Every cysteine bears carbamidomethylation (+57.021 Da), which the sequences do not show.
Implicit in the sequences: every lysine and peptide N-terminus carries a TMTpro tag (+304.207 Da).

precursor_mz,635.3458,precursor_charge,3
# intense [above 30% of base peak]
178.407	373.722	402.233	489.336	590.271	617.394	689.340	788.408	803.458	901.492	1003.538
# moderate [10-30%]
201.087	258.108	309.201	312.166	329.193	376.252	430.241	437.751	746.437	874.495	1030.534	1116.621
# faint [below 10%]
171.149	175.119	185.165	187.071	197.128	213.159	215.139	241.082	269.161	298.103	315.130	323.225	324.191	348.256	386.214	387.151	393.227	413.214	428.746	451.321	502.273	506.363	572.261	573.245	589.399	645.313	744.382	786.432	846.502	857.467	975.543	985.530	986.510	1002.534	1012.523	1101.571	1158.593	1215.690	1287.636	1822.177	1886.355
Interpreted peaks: y1 (175.12) | internal IV-CO (185.17) | internal EG (187.07) | internal AE (201.09) | internal IV (213.16) | internal QE (258.11) | y3-NH3 (312.17) | internal QEG (315.13) | y3 (329.19) | a1 (348.26) | b1 (376.25) | internal EGAE (387.15) | y4-NH3 (413.21) | y4 (430.24) | b2 (489.34) | y5-H2O (572.26) | y5-NH3 (573.25) | a3 (589.40) | y5 (590.27) | b3 (617.39) | y6 (689.34) | b4 (746.44) | b5-NH3 (786.43) | y7 (788.41) | b5 (803.46) | a6 (846.50) | b6-NH3 (857.47) | b6 (874.50) | y8 (901.49) | a7 (975.54) | b7-H2O (985.53) | b7-NH3 (986.51) | b7 (1003.54) | y9-H2O (1012.52) | y9 (1030.53) | y10 (1101.57) | b8 (1116.62) | y11 (1158.59) | b9 (1215.69) | y12 (1287.64)
Peptide candidates:
1) ALQEGAEIVVCTPGR - high
Mass error: -0.1 ppm
Intensity explained: 74%
Bond coverage: 13 of 14
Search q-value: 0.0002
Source protein: ATP-dependent RNA helicase DDX42 (DDX42, Q86XP3)
Order not fixed by the main ion series: P13-G14

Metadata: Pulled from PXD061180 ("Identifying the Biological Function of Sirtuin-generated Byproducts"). Species: Homo sapiens. Experimental condition: strain: HCT116; material: cell lysate; extract: soluble fraction after 48-58 °C heat gradient; multiplexed treatments: water control, O-acetyl-ADP-ribose, ADP-ribose, nicotinamide, NAD, AMP (1 mM each). Peptides were produced with trypsin as the protease. Instrument = Orbitrap Fusion Lumos; fragmentation = HCD.